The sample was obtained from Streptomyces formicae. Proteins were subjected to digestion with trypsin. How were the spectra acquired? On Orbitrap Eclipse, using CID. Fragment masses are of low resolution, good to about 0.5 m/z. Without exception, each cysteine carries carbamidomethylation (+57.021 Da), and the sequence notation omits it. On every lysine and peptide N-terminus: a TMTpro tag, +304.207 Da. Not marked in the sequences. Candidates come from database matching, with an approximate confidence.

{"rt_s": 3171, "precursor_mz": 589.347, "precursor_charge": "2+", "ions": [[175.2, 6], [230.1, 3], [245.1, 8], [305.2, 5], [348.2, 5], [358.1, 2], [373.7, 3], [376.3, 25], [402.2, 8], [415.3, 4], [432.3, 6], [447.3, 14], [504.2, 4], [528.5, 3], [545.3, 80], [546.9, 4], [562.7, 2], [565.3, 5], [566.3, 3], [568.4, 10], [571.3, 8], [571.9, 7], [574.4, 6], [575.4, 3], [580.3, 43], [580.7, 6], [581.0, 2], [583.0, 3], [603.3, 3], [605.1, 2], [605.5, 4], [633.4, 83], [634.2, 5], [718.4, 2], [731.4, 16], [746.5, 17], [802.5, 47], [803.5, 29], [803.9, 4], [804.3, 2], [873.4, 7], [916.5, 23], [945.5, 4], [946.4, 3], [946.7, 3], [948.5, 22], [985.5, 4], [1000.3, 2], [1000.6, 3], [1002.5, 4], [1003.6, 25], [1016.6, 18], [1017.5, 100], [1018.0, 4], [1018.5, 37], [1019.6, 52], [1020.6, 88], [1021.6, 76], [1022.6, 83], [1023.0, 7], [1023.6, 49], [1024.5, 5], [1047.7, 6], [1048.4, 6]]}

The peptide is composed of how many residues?
Residue count: 9.

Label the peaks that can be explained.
{"b4": 633.4, "y5": 545.3, "y8": 802.5, "prec-18(2+)": 580.3, "b8": 1003.6, "b1": 376.3, "b7": 916.5, "b5": 746.5, "y7": 731.4, "b2": 447.3, "y2-17": 245.1, "y1": 175.2, "y4": 432.3, "a1": 348.2, "y4-17": 415.3, "b8-18": 985.5, "a5": 718.4}

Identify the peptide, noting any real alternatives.
AAGEIGLSR
Confidence in the match: confident, 99%